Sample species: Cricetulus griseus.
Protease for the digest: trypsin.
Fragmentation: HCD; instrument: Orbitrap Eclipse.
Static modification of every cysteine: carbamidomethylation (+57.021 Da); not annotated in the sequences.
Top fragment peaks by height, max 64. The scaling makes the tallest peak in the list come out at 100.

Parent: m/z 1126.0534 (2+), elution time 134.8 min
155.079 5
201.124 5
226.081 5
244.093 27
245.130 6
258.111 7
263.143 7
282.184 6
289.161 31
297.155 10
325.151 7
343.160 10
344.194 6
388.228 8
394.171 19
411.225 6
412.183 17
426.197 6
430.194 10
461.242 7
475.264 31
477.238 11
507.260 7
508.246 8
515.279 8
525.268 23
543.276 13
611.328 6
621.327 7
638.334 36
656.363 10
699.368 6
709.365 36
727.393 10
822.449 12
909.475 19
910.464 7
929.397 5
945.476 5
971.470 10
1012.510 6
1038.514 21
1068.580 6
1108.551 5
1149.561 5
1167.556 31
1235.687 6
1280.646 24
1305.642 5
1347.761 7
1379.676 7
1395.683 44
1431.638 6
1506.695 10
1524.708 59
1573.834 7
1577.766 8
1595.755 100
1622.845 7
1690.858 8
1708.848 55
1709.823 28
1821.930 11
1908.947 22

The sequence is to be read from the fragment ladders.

The 2+ precursor ion, m/z 1126.0534, has neutral mass 2250.092 Da.

Take water plus a proton (19.018) as the start and read the y series from the C-terminus:
y? 289.161: +270.143 = a gap (could be N + R, in either order)
y? 388.228: +99.067 = V
y? 475.264: +87.036 = S
y? 638.334: +163.070 = Y
y? 709.365: +71.031 = A
y? 822.449: +113.084 = L/I
y? 909.475: +87.026 = S
y? 1038.514: +129.039 = E
y? 1167.556: +129.042 = E
y? 1280.646: +113.090 = L/I
y? 1395.683: +115.037 = D
y? 1524.708: +129.025 = E
y? 1595.755: +71.047 = A
y? 1708.848: +113.093 = L/I
y? 1821.930: +113.082 = L/I
y? 1908.947: +87.017 = S
Between the last y ion and the whole peptide (MH+): 342.15 = residues left unassigned

The b ions, taken from the N-terminus, build up from a proton (1.007):
b2 244.093: +243.086 = a gap (could be D + Q, or E + N, or G + W, in either order)
b3 343.160: +99.067 = V
b4 430.194: +87.034 = S
b5 543.276: +113.082 = L/I
b6 656.363: +113.087 = L/I
b7 727.393: +71.030 = A
b9 971.470: +244.077 = a gap (could be D + E, or M(+15.99) + P, in either order)

Putting the steps together: [gap 243.086]VSLLAEDLEESLAYSV[gap 270.143]. This is not a full sequence. L stands for leucine or isoleucine, which have the same mass.

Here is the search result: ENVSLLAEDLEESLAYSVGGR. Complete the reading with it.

- EN: calculated 243.086, observed 243.086
- GGR: calculated 270.144, observed 270.143
The peptide's calculated mass is 2250.102 Da.

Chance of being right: 99%
Peaks accounted for: y3 = 289.16; y4 = 388.23; y5 = 475.26; y6 = 638.33; y7 = 709.37; y8 = 822.45; y9 = 909.48; y10 = 1038.51; y11 = 1167.56; y12 = 1280.65; y13 = 1395.68; y14 = 1524.71; y15 = 1595.76; y16 = 1708.85; y17 = 1821.93; y18 = 1908.95; b2 = 244.09; b3 = 343.16; b4 = 430.19; b5 = 543.28; b6 = 656.36; b7 = 727.39; b9 = 971.47; y11-18 = 1149.56; y14-18 = 1506.70; y15-18 = 1577.77; y16-18 = 1690.86; b2-18 = 226.08; b3-18 = 325.15; b4-18 = 412.18; b5-18 = 525.27; a5 = 515.28; internal-SL = 201.12